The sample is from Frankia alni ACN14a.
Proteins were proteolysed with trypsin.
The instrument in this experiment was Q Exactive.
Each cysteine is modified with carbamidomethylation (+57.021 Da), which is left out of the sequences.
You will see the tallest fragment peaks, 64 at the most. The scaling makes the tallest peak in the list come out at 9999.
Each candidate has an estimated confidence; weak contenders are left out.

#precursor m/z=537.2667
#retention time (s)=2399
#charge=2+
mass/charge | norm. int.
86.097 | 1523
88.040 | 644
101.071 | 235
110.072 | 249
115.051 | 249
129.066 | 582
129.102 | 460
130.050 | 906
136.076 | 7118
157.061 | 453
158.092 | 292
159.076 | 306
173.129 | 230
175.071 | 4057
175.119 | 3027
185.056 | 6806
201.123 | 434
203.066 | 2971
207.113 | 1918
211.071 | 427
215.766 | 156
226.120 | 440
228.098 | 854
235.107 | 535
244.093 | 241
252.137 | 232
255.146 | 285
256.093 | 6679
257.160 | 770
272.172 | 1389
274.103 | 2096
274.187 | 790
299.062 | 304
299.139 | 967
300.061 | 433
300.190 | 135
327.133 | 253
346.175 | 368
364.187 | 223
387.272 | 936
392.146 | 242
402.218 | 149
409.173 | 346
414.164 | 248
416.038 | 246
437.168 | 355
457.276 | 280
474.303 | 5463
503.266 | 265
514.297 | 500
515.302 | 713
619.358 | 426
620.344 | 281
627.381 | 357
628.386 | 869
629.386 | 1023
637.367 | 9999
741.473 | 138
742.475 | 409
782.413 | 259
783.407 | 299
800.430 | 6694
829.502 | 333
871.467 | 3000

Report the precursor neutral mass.
Subtract 1.00728 from the m/z and multiply the result by 2: 1072.519 Da.

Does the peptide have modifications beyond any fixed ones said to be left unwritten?
No.

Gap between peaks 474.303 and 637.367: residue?
That is a gap of 163.064, so it matches tyrosine (Y) (residue mass 163.063).

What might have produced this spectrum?
DSAYYSIVR
Probability: 99%
Alternative assignments: nothing close

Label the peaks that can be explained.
{"immonium L/I": 86.10, "a1": 88.04, "immonium Y": 136.08, "y1-NH3": 158.09, "internal SA": 159.08, "internal SI-CO": 173.13, "a2": 175.07, "y1": 175.12, "b2-H2O": 185.06, "internal SI": 201.12, "b2": 203.07, "internal AY-CO": 207.11, "internal AY": 235.11, "b3-H2O": 256.09, "y2-NH3": 257.16, "b3": 274.10, "y2": 274.19, "internal YY-CO": 299.14, "internal SIV": 300.19, "internal YY": 327.13, "internal YSI-H2O": 346.18, "internal YSI": 364.19, "y3": 387.27, "a4": 409.17, "internal YYS": 414.16, "b4": 437.17, "y4-NH3": 457.28, "y4": 474.30, "y5-H2O": 619.36, "y5-NH3": 620.34, "y5": 637.37, "y6-H2O": 782.41, "y6-NH3": 783.41, "y6": 800.43, "y7": 871.47}

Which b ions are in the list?
b2, b3 and b4.